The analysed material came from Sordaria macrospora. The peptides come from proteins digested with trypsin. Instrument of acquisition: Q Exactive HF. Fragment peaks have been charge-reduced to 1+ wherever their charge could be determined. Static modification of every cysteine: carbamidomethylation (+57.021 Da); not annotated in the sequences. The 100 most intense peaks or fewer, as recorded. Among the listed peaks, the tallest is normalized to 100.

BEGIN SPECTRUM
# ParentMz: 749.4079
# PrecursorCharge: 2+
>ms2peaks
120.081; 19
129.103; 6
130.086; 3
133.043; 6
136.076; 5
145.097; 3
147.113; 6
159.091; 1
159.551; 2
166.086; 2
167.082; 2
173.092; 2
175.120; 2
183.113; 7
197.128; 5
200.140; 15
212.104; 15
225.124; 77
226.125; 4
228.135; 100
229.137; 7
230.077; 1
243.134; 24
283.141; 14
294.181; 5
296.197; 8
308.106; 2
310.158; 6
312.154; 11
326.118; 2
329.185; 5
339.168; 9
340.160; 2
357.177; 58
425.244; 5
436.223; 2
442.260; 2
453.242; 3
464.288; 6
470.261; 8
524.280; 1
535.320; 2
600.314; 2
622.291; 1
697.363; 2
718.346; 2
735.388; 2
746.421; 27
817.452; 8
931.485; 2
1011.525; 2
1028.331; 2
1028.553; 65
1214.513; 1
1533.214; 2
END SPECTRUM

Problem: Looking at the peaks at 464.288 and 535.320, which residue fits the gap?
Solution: Subtraction gives 71.032, which matches the residue mass of alanine (A) (71.037).

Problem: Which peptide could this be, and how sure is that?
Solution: (ac)-SLNIPNAPNAGLFK (confident)

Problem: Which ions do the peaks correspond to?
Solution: {"120.08": "immonium F", "129.10": "y1-H2O", "130.09": "y1-NH3", "147.11": "y1", "200.14": "internal-LN-CO", "212.10": "internal-PN", "225.12": "b2-H2O", "226.13": "b2-H2O iso1", "228.14": "internal-LN", "229.14": "internal-LN iso1", "243.13": "b2", "283.14": "internal-PNA", "294.18": "y2", "329.19": "a3", "339.17": "b3-H2O", "340.16": "internal-PNAG", "357.18": "b3", "453.24": "internal-PNAGL", "464.29": "y4", "470.26": "b4", "535.32": "y5", "600.31": "internal-PNAGLF", "746.42": "y7", "817.45": "y8", "1011.53": "y10-NH3", "1028.55": "y10"}